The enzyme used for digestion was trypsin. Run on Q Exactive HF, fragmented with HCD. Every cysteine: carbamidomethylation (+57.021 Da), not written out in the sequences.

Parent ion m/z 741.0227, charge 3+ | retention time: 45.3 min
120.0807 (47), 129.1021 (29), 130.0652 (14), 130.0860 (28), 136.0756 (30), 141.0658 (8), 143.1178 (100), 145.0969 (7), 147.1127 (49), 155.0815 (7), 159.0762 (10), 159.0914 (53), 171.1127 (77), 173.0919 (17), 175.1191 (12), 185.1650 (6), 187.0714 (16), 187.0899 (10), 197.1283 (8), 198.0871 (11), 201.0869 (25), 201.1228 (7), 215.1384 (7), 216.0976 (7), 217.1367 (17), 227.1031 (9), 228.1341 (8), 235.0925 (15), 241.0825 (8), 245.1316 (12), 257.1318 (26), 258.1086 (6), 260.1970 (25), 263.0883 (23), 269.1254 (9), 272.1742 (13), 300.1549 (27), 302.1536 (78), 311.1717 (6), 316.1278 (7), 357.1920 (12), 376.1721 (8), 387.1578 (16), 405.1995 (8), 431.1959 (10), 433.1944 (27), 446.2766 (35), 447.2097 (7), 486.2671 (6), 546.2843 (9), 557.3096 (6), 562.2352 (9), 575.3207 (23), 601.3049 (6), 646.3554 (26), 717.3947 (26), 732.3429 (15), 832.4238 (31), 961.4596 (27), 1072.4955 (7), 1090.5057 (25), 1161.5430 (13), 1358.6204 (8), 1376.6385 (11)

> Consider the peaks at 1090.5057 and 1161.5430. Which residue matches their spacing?
The difference is 71.0373, which corresponds to alanine (A), residue mass 71.0371.

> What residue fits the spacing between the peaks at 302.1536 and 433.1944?
Gap 131.0408: methionine (M), residue mass 131.0405.

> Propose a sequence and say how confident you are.
AVMMIGEIGGTAEEDAAEWIK
Confidence: high
Could also be: none close

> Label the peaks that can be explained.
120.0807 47 unassigned
129.1021 29 y1-H2O
130.0652 14 unassigned
130.0860 28 y1-NH3
136.0756 30 unassigned
141.0658 8 int GT-H2O
143.1178 100 a2
145.0969 7 int TA-CO
147.1127 49 y1
155.0815 7 int TA-H2O
159.0762 10 int GT
159.0914 53 imm W
171.1127 77 b2
173.0919 17 int TA
175.1191 12 unassigned
185.1650 6 unassigned
187.0714 16 int GE
187.0899 10 unassigned
197.1283 8 unassigned
198.0871 11 int GGT-H2O
201.0869 25 int AE
201.1228 7 unassigned
215.1384 7 unassigned
216.0976 7 int GGT
217.1367 17 int MI-CO
227.1031 9 unassigned
228.1341 8 int IGG
235.0925 15 int MM-CO
241.0825 8 unassigned
245.1316 12 int MI
257.1318 26 unassigned
258.1086 6 int DAA
260.1970 25 y2
263.0883 23 int MM
269.1254 9 unassigned
272.1742 13 unassigned
300.1549 27 int IGE
302.1536 78 b3
311.1717 6 unassigned
316.1278 7 int EW
357.1920 12 unassigned
376.1721 8 int MMI
387.1578 16 unassigned
405.1995 8 a4
431.1959 10 int MIGE
433.1944 27 b4
446.2766 35 y3
447.2097 7 unassigned
486.2671 6 unassigned
546.2843 9 b5
557.3096 6 y4-H2O
562.2352 9 unassigned
575.3207 23 y4
601.3049 6 unassigned
646.3554 26 y5
717.3947 26 y6
732.3429 15 b7
832.4238 31 y7
961.4596 27 y8
1072.4955 7 y9-H2O
1090.5057 25 y9
1161.5430 13 y10
1358.6204 8 y13-H2O
1376.6385 11 y13

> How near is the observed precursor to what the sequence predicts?
A theoretical m/z of 741.0220 puts the error at +0.9 ppm.

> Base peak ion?
The peak at m/z 143.1178 is assigned to a2, which represents the first 2 residues (AV), charge 1+, minus CO.